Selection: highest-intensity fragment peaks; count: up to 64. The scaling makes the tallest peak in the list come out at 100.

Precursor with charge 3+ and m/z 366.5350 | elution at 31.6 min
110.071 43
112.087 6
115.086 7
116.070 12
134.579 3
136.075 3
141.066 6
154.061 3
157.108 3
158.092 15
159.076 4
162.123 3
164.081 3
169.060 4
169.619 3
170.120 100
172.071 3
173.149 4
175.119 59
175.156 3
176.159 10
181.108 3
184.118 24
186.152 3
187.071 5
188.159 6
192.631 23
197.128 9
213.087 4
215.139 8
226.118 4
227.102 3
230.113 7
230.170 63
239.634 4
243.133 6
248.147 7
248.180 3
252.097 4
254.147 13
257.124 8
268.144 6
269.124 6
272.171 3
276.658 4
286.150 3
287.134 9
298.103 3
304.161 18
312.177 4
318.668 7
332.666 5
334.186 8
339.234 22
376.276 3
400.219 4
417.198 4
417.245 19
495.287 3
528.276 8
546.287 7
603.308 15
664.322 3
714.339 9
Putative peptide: (+229.16)-HQGELER (99%)
Mods: a TMT 6/10/11-plex tag on the N-terminus
Chemical formula: C43[13C]4H77N14[15N]O15
Monoisotopic mass: 1096.5828 Da
Mass error: +0.3 ppm
Explained intensity: 57%
Backbone bonds with an ion: 6 of 6
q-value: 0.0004
Measured neutral mass: 1096.583 Da
Order not shown by the fragments: none
Matched peaks: 230.17: whole tag | 175.12: y_1 | 110.07: imm(H) | 184.12: b_1^2+ | 339.23: a_1 | 417.25: y_3 | 304.16: y_2 | 158.09: y_1-NH3 | 603.31: y_5 | 287.13: y_2-NH3 | 714.34: y_6-NH3 | 528.28: y_4-H2O | 215.14: int EL-CO | 248.15: b_2^2+ | 546.29: y_4 | 243.13: int EL | 112.09: imm(R-NH3) | 268.14: b_3-NH3^2+ | 187.07: int GE | 332.67: b_4-NH3^2+ | 276.66: b_3^2+ | 239.63: b_2-NH3^2+ | 159.08: int GE-CO | 400.22: y_3-NH3 | 169.06: int GE-H2O | 286.15: y_2-H2O | 495.29: b_2 | 157.11: y_1-H2O | 664.32: b_4-NH3

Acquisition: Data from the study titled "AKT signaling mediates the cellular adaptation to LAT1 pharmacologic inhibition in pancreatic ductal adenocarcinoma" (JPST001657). Species sampled: Homo sapiens. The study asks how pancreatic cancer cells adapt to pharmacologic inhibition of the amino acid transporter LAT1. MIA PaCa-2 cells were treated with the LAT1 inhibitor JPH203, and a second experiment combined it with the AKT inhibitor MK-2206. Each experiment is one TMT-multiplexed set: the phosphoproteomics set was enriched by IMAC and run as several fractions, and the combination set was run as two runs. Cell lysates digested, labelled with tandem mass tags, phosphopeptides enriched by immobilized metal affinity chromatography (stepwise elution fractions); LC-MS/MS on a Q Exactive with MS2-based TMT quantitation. Sample conditions: strain: MIA PaCa-2; material: cells. Proteins were proteolysed with trypsin. The spectra were recorded on Q Exactive.